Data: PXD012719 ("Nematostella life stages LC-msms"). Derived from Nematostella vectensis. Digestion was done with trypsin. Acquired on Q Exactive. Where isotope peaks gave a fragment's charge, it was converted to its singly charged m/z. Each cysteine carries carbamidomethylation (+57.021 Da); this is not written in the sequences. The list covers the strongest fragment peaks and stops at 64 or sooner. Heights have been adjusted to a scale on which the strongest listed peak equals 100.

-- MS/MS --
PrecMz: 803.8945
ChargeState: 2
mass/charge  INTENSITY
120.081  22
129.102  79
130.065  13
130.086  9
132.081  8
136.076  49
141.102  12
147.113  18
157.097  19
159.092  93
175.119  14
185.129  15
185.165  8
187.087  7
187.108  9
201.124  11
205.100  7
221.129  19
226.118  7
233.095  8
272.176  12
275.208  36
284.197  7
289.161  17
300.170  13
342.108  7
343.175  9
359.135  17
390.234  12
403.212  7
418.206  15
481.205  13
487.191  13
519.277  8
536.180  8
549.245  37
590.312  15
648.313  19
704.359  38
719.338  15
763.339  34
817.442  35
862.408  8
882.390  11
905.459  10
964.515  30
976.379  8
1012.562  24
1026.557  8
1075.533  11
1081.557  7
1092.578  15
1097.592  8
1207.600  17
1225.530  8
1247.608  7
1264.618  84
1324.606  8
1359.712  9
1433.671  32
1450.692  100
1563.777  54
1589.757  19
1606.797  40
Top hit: [+43.0058]-LWGDQFINAEDKK - 90%
PTMs: carbamylation on the N-terminus
Chemical formula: C72H107N19O23
Share of listed intensity explained: 53%
Source protein: Tr-type G domain-containing protein (NEMVEDRAFT_v1g162182, A7RSB9)
Location: 236-248
Precursor neutral mass: 1605.774 Da
Stretches of unproven order: none
Peak assignments: 1450.692 is y12, 159.092 is imm W, 1264.618 is y11, 129.102 is a1, 704.359 is y6, 275.208 is y2, 817.442 is y7, 1433.671 is y12-NH3, 964.515 is y8, 120.081 is imm F, 157.097 is b1, 147.113 is y1, 1207.600 is y10, 359.135 is internal WGD, 1092.578 is y9, 590.312 is y5, 487.191 is internal WGDQ, 390.234 is y3, 1075.533 is y9-NH3, 343.175 is b2, 130.086 is y1-NH3, 519.277 is y4